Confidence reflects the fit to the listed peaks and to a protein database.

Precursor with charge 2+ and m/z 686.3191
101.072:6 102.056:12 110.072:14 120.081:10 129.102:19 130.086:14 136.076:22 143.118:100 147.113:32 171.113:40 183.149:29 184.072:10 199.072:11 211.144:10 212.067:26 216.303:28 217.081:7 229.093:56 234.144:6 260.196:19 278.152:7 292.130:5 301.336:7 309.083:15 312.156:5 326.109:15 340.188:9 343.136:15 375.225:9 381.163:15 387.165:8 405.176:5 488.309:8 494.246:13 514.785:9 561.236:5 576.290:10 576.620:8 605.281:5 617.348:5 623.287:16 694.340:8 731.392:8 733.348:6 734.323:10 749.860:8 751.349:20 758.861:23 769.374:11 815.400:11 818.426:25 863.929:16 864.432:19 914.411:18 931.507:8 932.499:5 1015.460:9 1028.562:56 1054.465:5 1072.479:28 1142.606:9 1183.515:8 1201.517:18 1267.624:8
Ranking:
1. GIEGTYQELCMK, probability 0.99
Modifications: none
Molecular formula: C58H94N14O20S2
Intensity explained: 42%
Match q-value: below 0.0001
Protein's organism: Mus musculus
Precursor neutral mass: 1370.624 Da
Fragment assignments: 101.072 imm(Q); 102.056 imm(E); 129.102 y1-H2O; 130.086 y1-NH3; 136.076 imm(Y); 143.118 a2; 147.113 y1; 171.113 b2; 278.152 y2; 381.163 y3; 494.246 y4; 605.281 y5-H2O; 623.287 y5; 734.323 y6-NH3; 751.349 y6; 914.411 y7; 1015.460 y8; 1054.465 y9-H2O; 1072.479 y9; 1183.515 y10-H2O; 1201.517 y10
Likely co-fragmented peptide: NNNPLSNELDLK/2 at m/z 685.85, with 229.093 b2; 260.196 y2; 343.136 b3; 375.225 y3; 488.309 y4; 617.348 y5; 731.392 y6; 818.426 y7; 931.507 y8; 1028.562 y9; 1142.606 y10

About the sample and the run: This sample is of Mus musculus origin. Recorded for this sample: strain: C57BL/10J; extract: SDS lysate, MED FASP LysC and trypsin digest. The proteins were cleaved with trypsin. Instrument: Q Exactive HF; fragmentation: HCD.